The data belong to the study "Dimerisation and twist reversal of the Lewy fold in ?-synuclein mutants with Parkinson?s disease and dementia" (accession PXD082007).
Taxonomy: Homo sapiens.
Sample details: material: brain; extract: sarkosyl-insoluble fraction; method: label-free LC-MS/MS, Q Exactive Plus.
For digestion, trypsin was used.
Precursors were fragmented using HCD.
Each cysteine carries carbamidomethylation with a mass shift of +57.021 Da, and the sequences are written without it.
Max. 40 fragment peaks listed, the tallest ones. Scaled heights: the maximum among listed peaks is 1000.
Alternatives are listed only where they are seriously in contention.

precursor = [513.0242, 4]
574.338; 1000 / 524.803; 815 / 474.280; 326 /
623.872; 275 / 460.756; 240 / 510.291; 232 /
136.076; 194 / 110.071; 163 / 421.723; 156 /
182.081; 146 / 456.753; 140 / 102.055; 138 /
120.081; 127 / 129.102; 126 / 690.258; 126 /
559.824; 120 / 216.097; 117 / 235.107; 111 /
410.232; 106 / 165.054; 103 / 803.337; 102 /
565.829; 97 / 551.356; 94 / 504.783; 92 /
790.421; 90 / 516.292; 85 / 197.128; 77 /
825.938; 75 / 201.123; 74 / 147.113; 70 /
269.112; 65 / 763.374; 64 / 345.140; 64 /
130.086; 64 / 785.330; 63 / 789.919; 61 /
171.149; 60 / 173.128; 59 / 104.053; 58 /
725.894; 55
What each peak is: [(574.338, "y11^2"), (524.803, "y10^2"), (474.280, "y9^2"), (623.872, "y12^2"), (102.055, "Imm-E"), (120.081, "Imm-F"), (129.102, "y1-H2O"), (690.258, "b6"), (216.097, "b2"), (803.337, "b7"), (565.829, "y11-NH3^2"), (516.292, "y10-NH3^2"), (201.123, "int. VT"), (147.113, "y1"), (345.140, "b3"), (130.086, "y1-NH3"), (785.330, "b7-H2O"), (173.128, "int. VT-CO")]
Top candidate: SQESEELVVTGGGGLRRFK (90%)
Modifications: none | Formula: C87H145N27O30 | Monoisotopic mass: 2048.0651 Da | Precursor mass error: +1.3 ppm | Explained intensity: 60% | Bonds covered: 8 of 18 | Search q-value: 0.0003 | Source protein: Protein piccolo (PCLO, Q9Y6V0) | Organism: Homo sapiens | Measured neutral mass: 2048.068 Da | Residues the ladder does not order: S1-Q2, S4-E6, G11-F18